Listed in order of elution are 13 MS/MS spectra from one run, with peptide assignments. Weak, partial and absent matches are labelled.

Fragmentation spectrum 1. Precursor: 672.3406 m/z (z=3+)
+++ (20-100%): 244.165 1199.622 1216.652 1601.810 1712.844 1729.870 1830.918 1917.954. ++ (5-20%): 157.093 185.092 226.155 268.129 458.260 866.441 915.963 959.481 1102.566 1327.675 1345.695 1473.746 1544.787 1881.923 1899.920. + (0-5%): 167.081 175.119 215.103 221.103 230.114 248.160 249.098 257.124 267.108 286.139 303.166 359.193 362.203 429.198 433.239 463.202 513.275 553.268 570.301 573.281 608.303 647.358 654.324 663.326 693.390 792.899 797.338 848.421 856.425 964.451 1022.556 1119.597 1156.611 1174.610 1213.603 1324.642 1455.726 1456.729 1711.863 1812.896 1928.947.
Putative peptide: PSTQGAQEPPRPAQGPGPSR, 99%
Peak assignments:
| m/z | ion |
|---|---|
| 167.081 | b2-18 |
| 175.119 | y1 |
| 185.092 | b2 |
| 230.114 | TQ internal |
| 257.124 | QGA internal |
| 268.129 | b3-18 |
| 286.139 | b3 |
| 513.275 | y5 |
| 553.268 | y6-17 |
| 570.301 | y6 |
| 647.358 | PPRPAQ internal |
| 792.899 | y16-17^2 |
| 856.425 | y17-18^2 |
| 866.441 | y9 |
| 915.963 | y18^2 |
| 959.481 | y19^2 |
| 1022.556 | y10 |
| 1102.566 | y11-17 |
| 1119.597 | y11 |
| 1199.622 | y12-17 |
| 1216.652 | y12 |
| 1327.675 | y13-18 |
| 1345.695 | y13 |
| 1455.726 | y14-18 |
| 1456.729 | y14-17 |
| 1473.746 | y14 |
| 1544.787 | y15 |
| 1601.810 | y16 |
| 1711.863 | y17-18 |
| 1712.844 | y17-17 |
| 1729.870 | y17 |
| 1812.896 | y18-18 |
| 1830.918 | y18 |
| 1899.920 | y19-18 |
| 1917.954 | y19 |

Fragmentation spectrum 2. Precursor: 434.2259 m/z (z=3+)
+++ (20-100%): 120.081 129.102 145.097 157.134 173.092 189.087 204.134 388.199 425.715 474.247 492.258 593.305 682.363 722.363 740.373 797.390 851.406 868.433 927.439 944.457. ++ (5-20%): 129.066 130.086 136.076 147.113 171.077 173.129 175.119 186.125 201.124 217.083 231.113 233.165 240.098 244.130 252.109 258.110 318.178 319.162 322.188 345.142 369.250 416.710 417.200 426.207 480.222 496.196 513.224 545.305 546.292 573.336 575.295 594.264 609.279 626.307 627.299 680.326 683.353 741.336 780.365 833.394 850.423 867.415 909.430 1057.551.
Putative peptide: TAALFNHNIN[Deamidated]GK, 95%
Peak assignments:
| m/z | ion |
|---|---|
| 120.081 | Imm-F |
| 129.102 | y1-18 |
| 130.086 | y1-17 |
| 145.097 | a2 |
| 147.113 | y1 |
| 173.092 | b2 |
| 186.125 | y2-18 |
| 204.134 | y2 |
| 244.130 | b3 |
| 252.109 | NH internal |
| 319.162 | y3 |
| 426.207 | b8-18^2 |
| 480.222 | HNIN[Deamidated] internal |
| 513.224 | FNHN internal |
| 546.292 | y5 |
| 683.353 | y6 |
| 780.365 | y7-17 |
| 797.390 | y7 |
| 927.439 | y8-17 |
| 944.457 | y8 |
| 1057.551 | y9 |

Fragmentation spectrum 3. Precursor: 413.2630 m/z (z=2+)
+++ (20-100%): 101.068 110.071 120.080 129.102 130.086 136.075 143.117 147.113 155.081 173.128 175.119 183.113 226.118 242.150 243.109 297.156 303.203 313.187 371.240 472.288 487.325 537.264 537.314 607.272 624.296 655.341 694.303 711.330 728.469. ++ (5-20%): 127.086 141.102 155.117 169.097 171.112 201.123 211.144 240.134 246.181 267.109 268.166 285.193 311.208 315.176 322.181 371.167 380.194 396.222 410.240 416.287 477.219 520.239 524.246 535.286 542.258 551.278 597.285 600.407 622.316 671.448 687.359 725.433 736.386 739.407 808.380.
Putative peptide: PGAIALGVK, 99%
Peak assignments:
| m/z | ion |
|---|---|
| 127.086 | a2 |
| 129.102 | y1-18 |
| 130.086 | y1-17 |
| 147.113 | y1 |
| 155.081 | b2 |
| 226.118 | b3 |
| 242.150 | GAI internal |
| 246.181 | y2 |
| 285.193 | y3-18 |
| 303.203 | y3 |
| 313.187 | GAIA internal |
| 410.240 | b5 |
| 416.287 | y4 |
| 487.325 | y5 |
| 600.407 | y6 |
| 671.448 | y7 |
| 728.469 | y8 |

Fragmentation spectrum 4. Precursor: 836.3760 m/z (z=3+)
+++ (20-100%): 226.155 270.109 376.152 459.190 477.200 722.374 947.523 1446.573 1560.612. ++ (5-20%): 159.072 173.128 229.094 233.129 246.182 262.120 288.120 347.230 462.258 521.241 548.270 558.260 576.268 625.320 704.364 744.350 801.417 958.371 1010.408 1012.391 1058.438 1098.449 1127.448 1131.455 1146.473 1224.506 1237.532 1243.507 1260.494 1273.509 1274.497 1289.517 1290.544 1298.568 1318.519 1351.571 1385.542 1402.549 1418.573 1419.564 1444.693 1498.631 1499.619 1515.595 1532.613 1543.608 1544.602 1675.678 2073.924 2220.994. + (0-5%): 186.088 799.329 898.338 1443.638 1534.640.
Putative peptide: GTEFNNLC[Carbamidomethyl]QSSGENPKPYDTVK with a sodium ion in place of a proton (+21.982 Da); the site is not settled, 40%
Peak assignments:
| m/z | ion |
|---|---|
| 246.182 | y2 |
| 347.230 | y3 |
| 376.152 | PYD internal |
| 462.258 | y4 |
| 477.200 | PYDT internal |
| 576.268 | PYDTV internal |
| 625.320 | y5 |
| 704.364 | y6-18 |
| 722.374 | y6 |
| 947.523 | y8 |
| 958.371 | b8 |
| 1260.494 | b11 |
| 1418.573 | a13 |
| 1419.564 | a13+i |
| 1446.573 | b13 |
| 1532.613 | a14 |
| 1560.612 | b14 |

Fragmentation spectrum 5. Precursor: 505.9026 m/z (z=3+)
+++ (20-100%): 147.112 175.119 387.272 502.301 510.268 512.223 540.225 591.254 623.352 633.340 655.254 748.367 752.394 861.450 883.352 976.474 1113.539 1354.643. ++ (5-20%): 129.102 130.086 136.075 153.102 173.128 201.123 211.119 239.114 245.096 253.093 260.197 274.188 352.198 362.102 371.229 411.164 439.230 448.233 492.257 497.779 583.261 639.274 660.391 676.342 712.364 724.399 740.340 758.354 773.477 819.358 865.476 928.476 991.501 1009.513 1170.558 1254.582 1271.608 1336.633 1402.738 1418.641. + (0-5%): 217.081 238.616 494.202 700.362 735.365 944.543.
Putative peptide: PM[Oxidation]TGHDIDMDLVR, 95%
Peak assignments:
| m/z | ion |
|---|---|
| 175.119 | y1 |
| 245.096 | b2 |
| 253.093 | HD internal |
| 274.188 | y2 |
| 362.102 | DMD internal |
| 387.272 | y3 |
| 411.164 | TGHD internal |
| 502.301 | y4 |
| 540.225 | b5 |
| 591.254 | b6-64 |
| 633.340 | y5 |
| 655.254 | b6 |
| 748.367 | y6 |
| 758.354 | prec^2 |
| 819.358 | b8-64 |
| 861.450 | y7 |
| 976.474 | y8 |
| 1113.539 | y9 |
| 1170.558 | y10 |
| 1254.582 | y11-17 |
| 1271.608 | y11 |
| 1354.643 | y12-64 |
| 1418.641 | y12 |

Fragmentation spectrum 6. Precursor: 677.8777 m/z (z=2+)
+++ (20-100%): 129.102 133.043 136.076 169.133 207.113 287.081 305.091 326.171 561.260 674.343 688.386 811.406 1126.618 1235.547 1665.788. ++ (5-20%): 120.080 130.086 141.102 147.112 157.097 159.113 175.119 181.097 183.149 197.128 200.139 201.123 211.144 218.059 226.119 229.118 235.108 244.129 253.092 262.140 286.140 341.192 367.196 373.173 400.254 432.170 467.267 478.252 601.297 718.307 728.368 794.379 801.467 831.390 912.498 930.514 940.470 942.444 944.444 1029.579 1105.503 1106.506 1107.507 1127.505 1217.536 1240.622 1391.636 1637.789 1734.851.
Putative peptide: DLPVELPLHH[Carbamidomethyl]K, 75%
Peak assignments:
| m/z | ion |
|---|---|
| 129.102 | y1-18 |
| 130.086 | y1-17 |
| 147.112 | y1 |
| 201.123 | a2 |
| 229.118 | b2 |
| 326.171 | b3 |
| 341.192 | y2 |
| 478.252 | y3 |
| 688.386 | y5 |
| 801.467 | y6 |
| 912.498 | y7-18 |
| 930.514 | y7 |
| 1029.579 | y8 |

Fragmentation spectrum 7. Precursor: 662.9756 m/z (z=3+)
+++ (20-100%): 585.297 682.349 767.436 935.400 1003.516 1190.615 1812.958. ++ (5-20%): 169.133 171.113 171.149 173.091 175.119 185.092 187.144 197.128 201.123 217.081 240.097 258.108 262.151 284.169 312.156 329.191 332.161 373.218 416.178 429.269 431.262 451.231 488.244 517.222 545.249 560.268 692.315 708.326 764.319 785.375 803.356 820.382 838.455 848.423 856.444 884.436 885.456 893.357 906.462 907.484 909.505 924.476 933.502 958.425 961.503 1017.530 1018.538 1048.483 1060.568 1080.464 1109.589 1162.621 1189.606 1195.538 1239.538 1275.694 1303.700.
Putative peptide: GISC[Carbamidomethyl]TTTAFLN[Deamidated]QFTC[Carbamidomethyl]HK, 90%
Peak assignments:
| m/z | ion |
|---|---|
| 171.113 | b2 |
| 284.169 | y2 |
| 545.249 | y4 |
| 692.315 | y5 |
| 785.375 | y13^2 |
| 803.356 | y6-17 |
| 820.382 | y6 |
| 935.400 | y7 |
| 1048.483 | y8 |
| 1195.538 | y9 |

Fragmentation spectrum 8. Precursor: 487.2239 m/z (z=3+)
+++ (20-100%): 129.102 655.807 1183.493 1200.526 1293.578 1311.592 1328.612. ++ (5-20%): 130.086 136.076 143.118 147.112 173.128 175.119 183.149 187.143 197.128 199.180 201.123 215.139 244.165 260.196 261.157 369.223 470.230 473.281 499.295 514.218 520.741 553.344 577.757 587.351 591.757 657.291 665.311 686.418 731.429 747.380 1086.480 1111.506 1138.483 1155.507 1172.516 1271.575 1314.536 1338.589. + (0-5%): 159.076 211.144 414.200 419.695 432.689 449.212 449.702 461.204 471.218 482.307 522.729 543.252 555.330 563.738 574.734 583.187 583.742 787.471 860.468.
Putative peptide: MGVQEIAVEGFNK, carrying a calcium ion in place of two protons (+37.947 Da) at an undetermined site, 90%
Peak assignments:
| m/z | ion |
|---|---|
| 129.102 | y1-18 |
| 130.086 | y1-17 |
| 147.112 | y1 |
| 261.157 | y2 |
| 449.212 | y8-18^2 |
| 449.702 | y8-17^2 |
| 514.218 | y9-17^2 |
| 522.729 | y9^2 |
| 577.757 | y10-18^2 |
| 655.807 | y12-18^2 |
| 1155.507 | y10-17 |
| 1172.516 | y10 |
| 1271.575 | y11 |
| 1311.592 | y12-17 |
| 1328.612 | y12 |

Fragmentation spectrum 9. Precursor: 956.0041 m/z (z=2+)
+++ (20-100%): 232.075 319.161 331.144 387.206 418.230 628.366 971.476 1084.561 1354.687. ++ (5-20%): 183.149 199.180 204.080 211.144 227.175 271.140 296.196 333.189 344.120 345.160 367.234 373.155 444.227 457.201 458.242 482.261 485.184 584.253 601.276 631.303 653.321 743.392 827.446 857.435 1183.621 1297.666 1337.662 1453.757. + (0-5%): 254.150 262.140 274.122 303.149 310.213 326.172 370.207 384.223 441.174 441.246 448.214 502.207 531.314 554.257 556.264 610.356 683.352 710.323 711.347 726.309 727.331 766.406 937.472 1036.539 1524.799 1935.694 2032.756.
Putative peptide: no peptide assigned

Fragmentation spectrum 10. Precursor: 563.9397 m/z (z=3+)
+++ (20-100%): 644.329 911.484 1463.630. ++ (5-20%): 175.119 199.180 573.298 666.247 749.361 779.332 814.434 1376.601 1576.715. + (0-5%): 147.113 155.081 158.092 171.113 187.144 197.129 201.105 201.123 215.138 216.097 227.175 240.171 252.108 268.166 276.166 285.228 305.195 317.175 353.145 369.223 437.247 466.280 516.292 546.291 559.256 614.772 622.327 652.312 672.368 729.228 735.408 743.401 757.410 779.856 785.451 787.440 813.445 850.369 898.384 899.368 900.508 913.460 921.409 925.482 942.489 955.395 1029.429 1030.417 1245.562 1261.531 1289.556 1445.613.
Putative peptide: LISMQMGGDLGQVYR, carrying a sodium ion in place of a proton (+21.982 Da) at an undetermined site, 90%
Peak assignments:
| m/z | ion |
|---|---|
| 158.092 | y1-17 |
| 171.113 | LG internal |
| 175.119 | y1 |
| 199.180 | a2 |
| 201.123 | IS internal |
| 227.175 | b2 |
| 437.247 | y3 |
| 559.256 | y10^2 |
| 573.298 | b5 |
| 614.772 | y11-17^2 |
| 622.327 | y5 |
| 735.408 | y6 |
| 779.856 | y14-18^2 |
| 955.395 | b9 |
| 1245.562 | y11 |
| 1376.601 | y12 |
| 1445.613 | y13-18 |
| 1463.630 | y13 |
| 1576.715 | y14 |

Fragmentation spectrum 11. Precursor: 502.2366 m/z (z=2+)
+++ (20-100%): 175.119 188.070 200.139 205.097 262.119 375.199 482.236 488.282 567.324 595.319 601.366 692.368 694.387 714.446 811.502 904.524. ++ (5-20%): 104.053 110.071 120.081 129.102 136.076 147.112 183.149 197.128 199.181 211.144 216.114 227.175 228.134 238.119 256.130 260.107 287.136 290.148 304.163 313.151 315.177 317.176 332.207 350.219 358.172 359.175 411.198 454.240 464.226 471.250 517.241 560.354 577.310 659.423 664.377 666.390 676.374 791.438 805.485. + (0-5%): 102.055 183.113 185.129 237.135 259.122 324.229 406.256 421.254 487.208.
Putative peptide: NLMQPSAGW, 80%
Peak assignments:
| m/z | ion |
|---|---|
| 104.053 | Imm-M |
| 200.139 | a2 |
| 205.097 | y1 |
| 228.134 | b2 |
| 262.119 | y2 |
| 359.175 | b3 |
| 517.241 | y5 |

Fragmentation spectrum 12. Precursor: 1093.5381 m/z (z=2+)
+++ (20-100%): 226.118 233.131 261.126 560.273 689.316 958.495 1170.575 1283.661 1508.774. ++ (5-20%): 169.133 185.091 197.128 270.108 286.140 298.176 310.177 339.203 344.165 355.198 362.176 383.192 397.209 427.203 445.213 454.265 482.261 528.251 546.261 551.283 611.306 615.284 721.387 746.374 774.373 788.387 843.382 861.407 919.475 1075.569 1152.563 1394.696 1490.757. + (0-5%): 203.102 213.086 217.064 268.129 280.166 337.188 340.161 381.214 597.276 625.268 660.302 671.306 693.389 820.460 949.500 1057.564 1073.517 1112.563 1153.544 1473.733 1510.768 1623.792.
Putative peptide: MLTTNN[Deamidated]PQLPDGLVEYSYK via the M+2 peak, 75%; or MLTTN[Deamidated]NPQLPDGLVEYSYK via the M+2 peak, 10%; or MLTTNNPQLPDGLVEYSYK via the M+3 peak, 5%
Peak assignments (best match):
| m/z | ion |
|---|---|
| 185.091 | N[Deamidated]P-28 internal |
| 203.102 | TT internal |
| 213.086 | N[Deamidated]P internal |
| 226.118 | PQ internal |
| 270.108 | PDG internal |
| 286.140 | DGL internal |
| 310.177 | y2 |
| 339.203 | PQL internal |
| 383.192 | LPDG internal |
| 397.209 | y3 |
| 482.261 | PDGLV internal |
| 528.251 | y9-18^2 |
| 551.283 | PQLPD internal |
| 560.273 | y4 |
| 611.306 | PDGLVE internal |
| 671.306 | y5-18 |
| 689.316 | y5 |
| 746.374 | y13-17^2 |
| 788.387 | y6 |
| 958.495 | y8 |
| 1073.517 | y9 |
| 1152.563 | y10-18 |
| 1153.544 | y10-17 |
| 1170.575 | y10 |
| 1283.661 | y11 |
| 1394.696 | y12-17 |
| 1490.757 | y13-18 |
| 1508.774 | y13 |
| 1623.792 | y14 |

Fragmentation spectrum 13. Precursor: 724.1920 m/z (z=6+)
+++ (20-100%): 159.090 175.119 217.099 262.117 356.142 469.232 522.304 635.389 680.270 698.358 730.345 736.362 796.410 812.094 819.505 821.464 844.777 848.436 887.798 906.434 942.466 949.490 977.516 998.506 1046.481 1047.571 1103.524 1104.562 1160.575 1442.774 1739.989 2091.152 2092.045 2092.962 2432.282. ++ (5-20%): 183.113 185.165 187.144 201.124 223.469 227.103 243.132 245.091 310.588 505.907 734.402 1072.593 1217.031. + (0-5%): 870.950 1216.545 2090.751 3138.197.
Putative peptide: FNPEELLENFC[Carbamidomethyl]TWQVLINPGKDDHPHHHDLAIFVTR via the M+1 peak, 75%; or FNPEELLENFC[Carbamidomethyl]TWQVLIN[Deamidated]PGKDDHPHHHDLAIFVTR, 10%
Peak assignments (best match):
| m/z | ion |
|---|---|
| 159.090 | Imm-W |
| 175.119 | y1 |
| 245.091 | b2-17 |
| 262.117 | b2 |
| 469.232 | PEEL internal |
| 522.304 | y4 |
| 635.389 | y5 |
| 730.345 | b6 |
| 819.505 | y7 |
| 1216.545 | b10-17 |
| 1442.774 | y12 |
| 2092.045 | y18 |
| 2432.282 | y21 |

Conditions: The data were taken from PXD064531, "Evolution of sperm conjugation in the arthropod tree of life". Conditions of this sample: organism: Cuerna striata; material: spermatostyles (pooled from several males); extract: SDS-PAGE gel slice, in-gel tryptic digest; fraction: gel slice 2. The peptides come from proteins digested with trypsin. Data were collected on Orbitrap Fusion Lumos.